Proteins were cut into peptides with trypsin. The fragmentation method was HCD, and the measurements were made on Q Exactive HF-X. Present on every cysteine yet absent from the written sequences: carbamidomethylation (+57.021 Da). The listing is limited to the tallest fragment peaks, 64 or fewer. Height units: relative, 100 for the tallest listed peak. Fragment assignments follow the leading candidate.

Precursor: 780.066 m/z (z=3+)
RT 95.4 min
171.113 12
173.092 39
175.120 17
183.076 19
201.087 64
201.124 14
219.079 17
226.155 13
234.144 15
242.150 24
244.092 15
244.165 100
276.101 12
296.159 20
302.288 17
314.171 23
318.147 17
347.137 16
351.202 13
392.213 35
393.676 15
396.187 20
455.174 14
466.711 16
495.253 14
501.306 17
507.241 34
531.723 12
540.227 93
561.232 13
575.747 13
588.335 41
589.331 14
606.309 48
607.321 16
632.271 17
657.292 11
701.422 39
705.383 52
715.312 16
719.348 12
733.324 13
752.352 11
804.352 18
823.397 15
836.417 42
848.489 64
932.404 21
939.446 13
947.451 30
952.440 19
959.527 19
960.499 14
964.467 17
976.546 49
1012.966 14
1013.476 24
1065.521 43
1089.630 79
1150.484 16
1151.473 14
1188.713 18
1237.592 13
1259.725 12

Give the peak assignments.
- 244.17: y2
- 501.31: y5
- 588.34: y6
- 701.42: y7
- 848.49: y8
- 976.55: y9
- 1089.63: y10
- 1188.71: y11
- 1259.73: y12
- 171.11: b2
- 318.15: b3
- 561.23: b5
- 632.27: b6
- 733.32: b7
- 804.35: b8
- 932.40: b9
- 1150.48: b11
- 226.16: y2-H2O
- 242.15: y5-H2O++
- 959.53: y9-NH3
- 715.31: b7-H2O
- 347.14: int(AM[Oxidation]Q)

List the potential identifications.
VAM[Oxidation]QDATAQM[Oxidation]AVLQFISSGLPK, probability 99%
Probably co-isolated: EALMTTVHAM[Oxidation]TATQMVVDGTSK (3+), giving b2 201.09, y2 234.14, b3 314.17, y4 392.21, y5 507.24, y6 606.31, y7 705.38, y8 836.42, y10 1065.52